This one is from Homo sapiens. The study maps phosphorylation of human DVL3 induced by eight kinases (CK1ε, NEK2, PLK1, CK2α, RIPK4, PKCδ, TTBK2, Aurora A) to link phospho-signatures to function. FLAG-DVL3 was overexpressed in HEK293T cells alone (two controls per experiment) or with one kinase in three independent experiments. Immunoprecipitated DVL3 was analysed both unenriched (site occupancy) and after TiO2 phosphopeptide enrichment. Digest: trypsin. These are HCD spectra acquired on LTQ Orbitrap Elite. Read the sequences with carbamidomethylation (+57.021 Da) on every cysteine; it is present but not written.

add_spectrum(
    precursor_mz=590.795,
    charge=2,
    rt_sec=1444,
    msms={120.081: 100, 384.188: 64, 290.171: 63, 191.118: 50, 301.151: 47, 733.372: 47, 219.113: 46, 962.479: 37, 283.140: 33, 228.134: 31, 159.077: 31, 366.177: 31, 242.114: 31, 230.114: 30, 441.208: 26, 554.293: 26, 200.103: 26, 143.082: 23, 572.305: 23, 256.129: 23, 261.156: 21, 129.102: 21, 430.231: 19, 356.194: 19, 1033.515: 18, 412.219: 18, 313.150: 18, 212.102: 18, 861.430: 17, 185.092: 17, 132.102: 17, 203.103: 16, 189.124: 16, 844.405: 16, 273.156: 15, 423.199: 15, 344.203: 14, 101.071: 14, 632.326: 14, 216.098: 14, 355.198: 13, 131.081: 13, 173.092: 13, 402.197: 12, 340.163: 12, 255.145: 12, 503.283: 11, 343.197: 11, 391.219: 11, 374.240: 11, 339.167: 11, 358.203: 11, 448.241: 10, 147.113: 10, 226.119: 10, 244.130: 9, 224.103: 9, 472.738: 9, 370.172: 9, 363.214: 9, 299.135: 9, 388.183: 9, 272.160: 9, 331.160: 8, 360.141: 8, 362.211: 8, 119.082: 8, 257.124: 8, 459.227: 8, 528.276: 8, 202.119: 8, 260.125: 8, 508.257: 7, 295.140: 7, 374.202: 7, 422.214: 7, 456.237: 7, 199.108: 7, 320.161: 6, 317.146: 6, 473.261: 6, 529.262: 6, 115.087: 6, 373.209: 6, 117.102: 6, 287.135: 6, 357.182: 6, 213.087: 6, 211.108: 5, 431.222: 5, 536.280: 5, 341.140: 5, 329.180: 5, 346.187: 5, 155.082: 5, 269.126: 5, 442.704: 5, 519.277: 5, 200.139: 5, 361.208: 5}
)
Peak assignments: y(1) at 147.113, y(2) at 261.156, y(3) at 374.240, y(4) at 503.283, y(5) at 632.326, y(6) at 733.372, y(7) at 861.430, y(7)++ at 431.222, y(8) at 962.479, y(9) at 1033.515, b(2) at 219.113, b(3) at 320.161, y(1)-H2O at 129.102, y(2)-NH3 at 244.130, y(7)-NH3 at 844.405, y(7)-H2O++ at 422.214, y(8)-H2O++ at 472.738, y(9)-H2O++ at 508.257, a(2) at 191.118, int(ATQ-H2O) at 283.140, int(ATQ) at 301.151, int(TQT-H2O) at 313.150, int(TQT) at 331.160, int(TEE) at 360.141, int(ATQT) at 402.197, immonium Q at 101.071, immonium F at 120.081
Candidate sequences: {"FATQTEELNK": "99%"}
Modifications: none
Theoretical neutral mass: 1179.5772 Da
Explained intensity: 38%
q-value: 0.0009
Observed mass: 1179.575 Da
Specificity: one end was not made by the enzyme